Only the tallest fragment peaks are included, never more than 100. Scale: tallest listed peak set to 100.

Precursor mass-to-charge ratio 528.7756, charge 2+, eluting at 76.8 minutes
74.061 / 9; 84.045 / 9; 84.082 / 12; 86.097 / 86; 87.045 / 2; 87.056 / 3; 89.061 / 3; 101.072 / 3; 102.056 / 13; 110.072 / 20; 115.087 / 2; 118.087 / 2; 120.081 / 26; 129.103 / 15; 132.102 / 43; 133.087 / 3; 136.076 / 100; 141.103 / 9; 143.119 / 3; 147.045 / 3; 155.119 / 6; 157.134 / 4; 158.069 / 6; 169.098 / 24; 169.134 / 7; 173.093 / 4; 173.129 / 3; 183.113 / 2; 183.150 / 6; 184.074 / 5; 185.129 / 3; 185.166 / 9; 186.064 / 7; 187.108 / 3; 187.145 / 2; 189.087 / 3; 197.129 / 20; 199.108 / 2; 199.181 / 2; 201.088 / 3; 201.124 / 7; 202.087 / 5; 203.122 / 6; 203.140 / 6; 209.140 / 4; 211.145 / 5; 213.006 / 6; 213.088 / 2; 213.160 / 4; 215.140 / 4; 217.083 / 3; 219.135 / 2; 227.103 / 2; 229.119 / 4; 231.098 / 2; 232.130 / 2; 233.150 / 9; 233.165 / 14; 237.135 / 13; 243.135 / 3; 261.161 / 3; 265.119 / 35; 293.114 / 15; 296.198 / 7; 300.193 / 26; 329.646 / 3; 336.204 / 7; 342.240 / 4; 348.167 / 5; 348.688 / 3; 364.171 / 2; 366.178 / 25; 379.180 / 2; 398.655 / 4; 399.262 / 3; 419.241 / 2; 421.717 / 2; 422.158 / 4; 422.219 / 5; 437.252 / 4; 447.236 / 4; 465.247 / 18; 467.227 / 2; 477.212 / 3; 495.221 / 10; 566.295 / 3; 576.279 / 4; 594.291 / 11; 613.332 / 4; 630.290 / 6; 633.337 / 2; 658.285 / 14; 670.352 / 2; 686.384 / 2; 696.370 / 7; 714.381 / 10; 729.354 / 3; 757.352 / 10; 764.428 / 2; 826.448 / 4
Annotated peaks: y1 = 132.10, y2 = 203.14, y3 = 300.19, y4 = 399.26, y7 = 764.43, b2 = 293.11, b3 = 422.16, b5 = 658.29, b5^2 = 329.65, b6 = 757.35, b6^2 = 379.18, y2-H2O = 185.13, a2 = 265.12, a5 = 630.29, a6 = 729.35, internal-PA-CO = 141.10, internal-PA = 169.10, internal-VP-CO = 169.13, internal-VP = 197.13, internal-EV-CO = 201.12, internal-VH-CO = 209.14, internal-EV = 229.12, internal-VH = 237.14, internal-VHV = 336.20, internal-EVH-H2O = 348.17, internal-EVH = 366.18, internal-EVHV = 465.25, internal-EEVH = 495.22, immonium E-H2O = 84.05, immonium L/I = 86.10, immonium E = 102.06, immonium H = 110.07, immonium Y = 136.08
Peptide candidates: {"YEEVHVPAL": "99%"}
Formula: C49H73N11O15; Share of listed intensity explained: 63%; Bond coverage: 6 of 8; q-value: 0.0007; Protein match: U5 small nuclear ribonucleoprotein 200 kDa helicase (SNRNP200, O75643); Residues: 442-450; Precursor neutral mass: 1055.537 Da

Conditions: The specimen is from Homo sapiens. Keep in mind that nobody digested this sample with a protease before measuring it. Acquisition details: instrument Q Exactive HF, fragmentation HCD.